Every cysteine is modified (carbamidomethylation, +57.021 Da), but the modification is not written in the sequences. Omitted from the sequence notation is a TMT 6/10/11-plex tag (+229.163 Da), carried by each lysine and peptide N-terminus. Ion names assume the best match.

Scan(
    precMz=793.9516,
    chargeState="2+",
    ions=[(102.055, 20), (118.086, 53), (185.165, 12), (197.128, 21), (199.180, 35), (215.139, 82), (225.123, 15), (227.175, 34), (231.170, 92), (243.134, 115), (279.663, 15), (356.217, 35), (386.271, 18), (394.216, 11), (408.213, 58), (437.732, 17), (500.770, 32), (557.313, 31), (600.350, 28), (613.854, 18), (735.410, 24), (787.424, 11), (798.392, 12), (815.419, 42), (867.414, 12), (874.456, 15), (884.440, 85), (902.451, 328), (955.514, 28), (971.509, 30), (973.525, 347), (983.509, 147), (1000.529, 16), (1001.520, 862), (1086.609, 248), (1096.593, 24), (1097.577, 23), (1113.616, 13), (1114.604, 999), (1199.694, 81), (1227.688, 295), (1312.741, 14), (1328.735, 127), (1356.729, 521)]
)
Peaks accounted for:
y1 +V	118.086
y2 +L	231.170
b1 +R	386.271
b6	815.419
b6++	408.213
b7 +S	902.451
b8 +V	1001.520
b9 +I	1114.604
b10 +I	1227.688
b11 +E	1356.729
b12++ +L	735.410
b6-NH3	798.392
b7-H2O	884.440
b8-H2O	983.509
b9-H2O	1096.593
b9-NH3	1097.577
a6	787.424
a7	874.456
a8	973.525
a9	1086.609
a10	1199.694
a11	1328.735
internal II-CO	199.180
internal IE-CO	215.139
internal IE-H2O	225.123
internal II	227.175
internal IE	243.134
internal IIE	356.217
imm E	102.055
Proposed sequence: RGDGAESVIIELV
Estimated confidence: 0.99
Modifications: only the fixed ones; Molecular formula: C66[13C]4H120N17[15N]O23; Theoretical neutral mass: 1585.8878 Da; Precursor error: +0.5 ppm; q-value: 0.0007; Taxon: Staphylococcus aureus; Precursor neutral mass: 1585.889 Da

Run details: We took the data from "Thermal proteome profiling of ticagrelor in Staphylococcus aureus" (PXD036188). The sample was sourced from Staphylococcus aureus. The proteins had been digested by trypsin. Instrument of acquisition: Q Exactive.